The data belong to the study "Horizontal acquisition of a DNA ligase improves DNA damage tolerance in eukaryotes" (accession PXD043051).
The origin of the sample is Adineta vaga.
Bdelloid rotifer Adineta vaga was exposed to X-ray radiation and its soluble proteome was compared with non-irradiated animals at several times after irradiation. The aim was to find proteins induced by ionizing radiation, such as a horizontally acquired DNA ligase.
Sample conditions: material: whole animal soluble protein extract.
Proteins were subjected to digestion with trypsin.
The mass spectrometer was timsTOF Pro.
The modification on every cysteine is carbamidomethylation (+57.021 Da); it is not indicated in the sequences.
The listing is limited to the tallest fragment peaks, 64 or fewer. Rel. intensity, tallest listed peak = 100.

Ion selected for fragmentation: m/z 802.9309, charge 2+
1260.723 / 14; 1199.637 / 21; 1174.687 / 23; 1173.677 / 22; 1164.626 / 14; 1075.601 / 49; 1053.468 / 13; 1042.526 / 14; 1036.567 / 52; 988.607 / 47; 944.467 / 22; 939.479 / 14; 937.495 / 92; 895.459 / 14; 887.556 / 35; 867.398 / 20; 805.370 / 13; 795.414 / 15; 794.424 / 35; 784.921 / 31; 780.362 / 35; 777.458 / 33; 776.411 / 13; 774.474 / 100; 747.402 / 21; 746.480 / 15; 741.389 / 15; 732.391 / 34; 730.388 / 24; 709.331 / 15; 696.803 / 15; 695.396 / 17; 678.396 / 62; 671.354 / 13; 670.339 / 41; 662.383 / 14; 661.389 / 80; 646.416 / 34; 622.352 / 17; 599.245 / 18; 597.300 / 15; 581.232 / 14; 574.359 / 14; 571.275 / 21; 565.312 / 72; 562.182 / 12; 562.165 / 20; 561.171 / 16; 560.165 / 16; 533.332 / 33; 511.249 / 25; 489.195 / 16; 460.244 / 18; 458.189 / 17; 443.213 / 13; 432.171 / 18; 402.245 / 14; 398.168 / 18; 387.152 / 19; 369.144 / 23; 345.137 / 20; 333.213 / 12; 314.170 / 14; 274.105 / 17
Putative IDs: {"SEGASGQTIISQLVSK": "99%"}
Modifications: none; Calculated monoisotopic mass: 1603.8417 Da; Precursor mass error: +3.4 ppm; Share of listed intensity explained: 31%; Bond coverage: 10 of 15; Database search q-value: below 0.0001; Precursor neutral mass: 1603.847 Da; Order taken from the database: S1-G3, Q12-L13, V14-K16
Labelled peaks: {"274.105": "b3", "333.213": "y3", "345.137": "b4", "432.171": "b5", "489.195": "b6", "574.359": "y5", "599.245": "b7-H2O", "622.352": "y12-NH3^2", "661.389": "y6", "774.474": "y7", "794.424": "precursor-NH3^2", "887.556": "y8", "944.467": "b10", "988.607": "y9", "1173.677": "y11", "1174.687": "y11 13C", "1260.723": "y12"}